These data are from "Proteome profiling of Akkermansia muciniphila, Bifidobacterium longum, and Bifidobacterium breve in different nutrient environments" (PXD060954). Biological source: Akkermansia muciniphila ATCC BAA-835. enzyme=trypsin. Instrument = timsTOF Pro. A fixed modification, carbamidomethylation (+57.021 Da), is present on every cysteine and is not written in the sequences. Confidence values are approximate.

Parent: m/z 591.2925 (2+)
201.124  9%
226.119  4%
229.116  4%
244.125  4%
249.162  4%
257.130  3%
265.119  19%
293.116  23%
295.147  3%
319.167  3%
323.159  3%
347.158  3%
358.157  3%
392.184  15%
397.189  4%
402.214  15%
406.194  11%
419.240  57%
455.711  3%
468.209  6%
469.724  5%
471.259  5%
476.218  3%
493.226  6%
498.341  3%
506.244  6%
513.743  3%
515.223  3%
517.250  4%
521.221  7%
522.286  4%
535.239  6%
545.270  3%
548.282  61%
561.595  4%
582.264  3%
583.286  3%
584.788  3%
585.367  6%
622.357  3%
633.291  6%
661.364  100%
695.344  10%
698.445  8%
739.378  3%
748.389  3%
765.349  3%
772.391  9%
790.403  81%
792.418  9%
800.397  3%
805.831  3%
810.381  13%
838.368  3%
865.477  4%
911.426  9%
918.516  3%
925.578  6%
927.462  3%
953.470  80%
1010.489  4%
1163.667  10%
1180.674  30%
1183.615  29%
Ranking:
  DIYELEPFR: 0.99
Chemical formula: C55H80N12O17
Calculated mass: 1180.5764 Da
Precursor error: -5.1 ppm
Share of listed intensity explained: 60%
Bond coverage: 5 of 8
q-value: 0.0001
Protein: Metallophosphoesterase (Amuc_0922, B2UQL9)
Protein's organism: Akkermansia muciniphila
Peak identities: y3 at 419.240; y4 at 548.282; y5 at 661.364; y6 at 790.403; y7 at 953.470; b2 at 229.116; b3 at 392.184; b4 at 521.221; y3-NH3 at 402.214; y6-H2O at 772.391; a2 at 201.124; a4 at 493.226; internal IYE at 406.194; internal YELE at 535.239